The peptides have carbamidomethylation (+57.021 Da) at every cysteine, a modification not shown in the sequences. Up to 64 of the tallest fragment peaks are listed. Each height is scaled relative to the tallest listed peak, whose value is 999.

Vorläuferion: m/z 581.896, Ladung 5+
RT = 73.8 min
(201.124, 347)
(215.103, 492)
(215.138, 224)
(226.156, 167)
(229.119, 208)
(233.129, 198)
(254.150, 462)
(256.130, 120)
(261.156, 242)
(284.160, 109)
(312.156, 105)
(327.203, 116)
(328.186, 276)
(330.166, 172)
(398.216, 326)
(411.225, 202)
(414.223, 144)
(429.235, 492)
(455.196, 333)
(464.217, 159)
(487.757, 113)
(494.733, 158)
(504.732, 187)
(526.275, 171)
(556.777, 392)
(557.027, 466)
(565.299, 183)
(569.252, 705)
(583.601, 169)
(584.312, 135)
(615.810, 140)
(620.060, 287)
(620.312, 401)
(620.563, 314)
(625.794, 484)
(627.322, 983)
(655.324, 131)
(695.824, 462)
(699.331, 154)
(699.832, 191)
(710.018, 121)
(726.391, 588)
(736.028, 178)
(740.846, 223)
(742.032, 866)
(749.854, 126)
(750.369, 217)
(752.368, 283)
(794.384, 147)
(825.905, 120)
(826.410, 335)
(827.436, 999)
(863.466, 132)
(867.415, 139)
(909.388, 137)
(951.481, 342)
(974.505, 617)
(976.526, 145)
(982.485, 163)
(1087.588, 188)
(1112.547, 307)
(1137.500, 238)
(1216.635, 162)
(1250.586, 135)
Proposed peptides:
1. VDLTPGVPYSHTAHDVELFTVTQHNK [99%]
Modifications: none; Calculated mass: 2904.4406 Da; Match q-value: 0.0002; Protein's organism: Ixodes scapularis; Precursor neutral mass: 2904.444 Da; Residues the ladder does not order: V1-D2, P5-V7, P8-Y9, S10-V16, N25-K26
Explained peaks: 827.44 is y7, 627.32 is y5, 742.03 is y19 3+, 974.51 is y8, 726.39 is y6, 215.10 is b2, 429.24 is b4, 254.15 is int. PGV, 201.12 is int. TV, 826.41 is y22 3+, 398.22 is y3, 1112.55 is y19 2+, 328.19 is b3, 261.16 is y2, 215.14 is int. LT, 229.12 is int. DL, 411.23 is b4-H2O, 1087.59 is y9, 565.30 is b6-H2O, 330.17 is int. DLT, 526.28 is y4, 982.49 is y17 2+, 1216.64 is y10, 414.22 is y7 2+, 655.32 is y17 3+, 256.13 is int. TPG, 487.76 is y8 2+, 312.16 is int. DLT-H2O

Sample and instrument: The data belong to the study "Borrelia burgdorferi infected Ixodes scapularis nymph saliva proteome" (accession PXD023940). The study identifies saliva proteins secreted by Ixodes scapularis nymph ticks, uninfected or infected with Borrelia burgdorferi, to find candidates linked to Lyme disease transmission. Saliva was collected non-invasively from unfed nymphs, from nymphs fed on rabbits every 12 h through 72 h, and from replete-fed nymphs. Each time point was analysed by LC-MS/MS in triplicate. Saliva collected into 2% pilocarpine-PBS; about 2 µg protein digested in-solution with trypsin in 2 M urea, reduced with TCEP, alkylated with iodoacetamide; nanoflow LC-MS/MS on a Q Exactive; spectral counting (NSAF). The sample: organism: Ixodes scapularis; material: saliva. Protease: trypsin. The instrument used was Q Exactive.